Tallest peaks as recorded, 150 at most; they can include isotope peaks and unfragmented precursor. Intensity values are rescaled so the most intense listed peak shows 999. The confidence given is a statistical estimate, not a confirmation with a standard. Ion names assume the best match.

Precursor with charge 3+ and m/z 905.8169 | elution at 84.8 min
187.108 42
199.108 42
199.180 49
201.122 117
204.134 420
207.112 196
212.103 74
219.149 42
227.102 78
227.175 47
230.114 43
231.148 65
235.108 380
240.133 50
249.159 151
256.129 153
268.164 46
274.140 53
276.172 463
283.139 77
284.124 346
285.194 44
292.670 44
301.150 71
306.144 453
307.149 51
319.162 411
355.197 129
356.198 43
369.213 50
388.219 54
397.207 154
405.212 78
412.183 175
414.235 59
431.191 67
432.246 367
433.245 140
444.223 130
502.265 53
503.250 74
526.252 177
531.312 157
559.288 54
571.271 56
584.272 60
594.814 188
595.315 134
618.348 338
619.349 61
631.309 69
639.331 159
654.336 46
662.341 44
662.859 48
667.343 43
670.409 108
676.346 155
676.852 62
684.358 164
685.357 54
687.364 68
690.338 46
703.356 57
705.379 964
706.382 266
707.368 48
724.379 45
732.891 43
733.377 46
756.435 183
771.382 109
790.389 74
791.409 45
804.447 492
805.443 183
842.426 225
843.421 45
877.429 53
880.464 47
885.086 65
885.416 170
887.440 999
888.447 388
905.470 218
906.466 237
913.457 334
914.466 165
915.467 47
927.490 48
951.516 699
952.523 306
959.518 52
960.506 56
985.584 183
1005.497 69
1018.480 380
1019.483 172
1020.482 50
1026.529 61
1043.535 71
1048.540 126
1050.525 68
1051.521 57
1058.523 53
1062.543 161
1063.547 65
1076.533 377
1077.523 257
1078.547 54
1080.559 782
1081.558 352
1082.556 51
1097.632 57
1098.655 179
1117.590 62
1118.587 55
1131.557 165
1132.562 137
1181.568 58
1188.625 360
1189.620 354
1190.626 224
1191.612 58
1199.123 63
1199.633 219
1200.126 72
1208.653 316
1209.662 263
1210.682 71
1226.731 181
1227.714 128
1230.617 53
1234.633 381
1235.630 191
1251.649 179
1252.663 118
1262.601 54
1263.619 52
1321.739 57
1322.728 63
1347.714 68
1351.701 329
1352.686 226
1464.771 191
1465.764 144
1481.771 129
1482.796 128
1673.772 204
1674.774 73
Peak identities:
187.108,y2-NH3
199.108,int PE-CO
201.122,int LS
204.134,y2
207.112,int AY-CO
212.103,int SAA-H2O
227.102,int PE
230.114,int SAA
235.108,int AY
256.129,int VSS-H2O
274.140,int VSS
276.172,b2
285.194,int IK[+43.0058]
301.150,y3-H2O
306.144,int AAY
307.149,int AAY isotope
319.162,y3
355.197,int KPE
356.198,int KPE isotope
414.235,y4-H2O
432.246,y4
433.245,y4 isotope
502.265,b4
531.312,y5
571.271,int PEKTD
594.814,b11(2+)
595.315,b11(2+) isotope
618.348,y6
619.349,y6 isotope
667.343,b12-H2O(2+)
676.346,b12(2+)
676.852,b12(2+) isotope
684.358,int PEKTDL
685.357,int PEKTDL isotope
687.364,y7-H2O
705.379,y7
706.382,y7 isotope
724.379,b13-NH3(2+)
732.891,b13(2+)
791.409,y14-NH3(2+)
804.447,y8
805.443,y8 isotope
951.516,y9
952.523,y9 isotope
959.518,b8
1043.535,y19(2+)
1062.543,y10-H2O
1063.547,y10-H2O isotope
1080.559,y10
1081.558,y10 isotope
1082.556,y10 2nd isotope
1117.590,b10
1118.587,b10 isotope
1188.625,b11
1189.620,b11 isotope
1190.626,b11 2nd isotope
1199.123,b21(2+)
1234.633,y11-NH3
1235.630,y11-NH3 isotope
1251.649,y11
1347.714,y12-NH3
1351.701,b12
1464.771,b13
1465.764,b13 isotope
Best hit: FKPEKTDLSAAYIK[+43.0058]EFVSSVLDGK
Match probability: 0.90
Modifications: carbamylation on K14; Monoisotopic mass: 2714.4167 Da; Error: +4.5 ppm; Matched intensity: 53%; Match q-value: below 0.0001; Protein: Protein disulfide-isomerase (DPMN_032325, A0A9D4M3R1); Taxon: Dreissena polymorpha

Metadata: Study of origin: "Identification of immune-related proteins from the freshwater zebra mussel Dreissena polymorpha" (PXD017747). The sample material stems from Dreissena polymorpha. Digestion protease: trypsin. For these measurements the instrument was Q Exactive HF.